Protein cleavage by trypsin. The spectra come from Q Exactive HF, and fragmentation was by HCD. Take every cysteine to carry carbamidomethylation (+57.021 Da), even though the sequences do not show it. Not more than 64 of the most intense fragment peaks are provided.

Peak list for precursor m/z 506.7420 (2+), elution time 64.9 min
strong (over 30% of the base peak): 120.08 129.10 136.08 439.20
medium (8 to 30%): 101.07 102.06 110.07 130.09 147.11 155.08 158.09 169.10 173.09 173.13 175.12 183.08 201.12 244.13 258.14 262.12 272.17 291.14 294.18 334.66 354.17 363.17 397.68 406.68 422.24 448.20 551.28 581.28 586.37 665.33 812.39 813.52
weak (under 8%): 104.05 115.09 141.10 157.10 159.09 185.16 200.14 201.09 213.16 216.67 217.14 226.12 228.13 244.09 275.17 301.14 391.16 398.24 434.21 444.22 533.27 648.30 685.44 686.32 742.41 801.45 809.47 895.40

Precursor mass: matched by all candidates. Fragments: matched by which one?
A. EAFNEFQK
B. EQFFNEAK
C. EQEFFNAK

A, sequence EAFNEFQK. Series b and y, matched ions: 7 for A, 1 for B and 1 for C.

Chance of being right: 99%
Peak annotations: Q immonium = 101.07 | a1 = 102.06 | F immonium = 120.08 | y1-H2O = 129.10 | y1-NH3 = 130.09 | y1 = 147.11 | a2 = 173.09 | b2-H2O = 183.08 | b2 = 201.09 | y2-NH3 = 258.14 | y2 = 275.17 | int(FNE) = 391.16 | y3 = 422.24 | y4-H2O = 533.27 | y4 = 551.28 | y5-NH3 = 648.30 | y5 = 665.33 | y6 = 812.39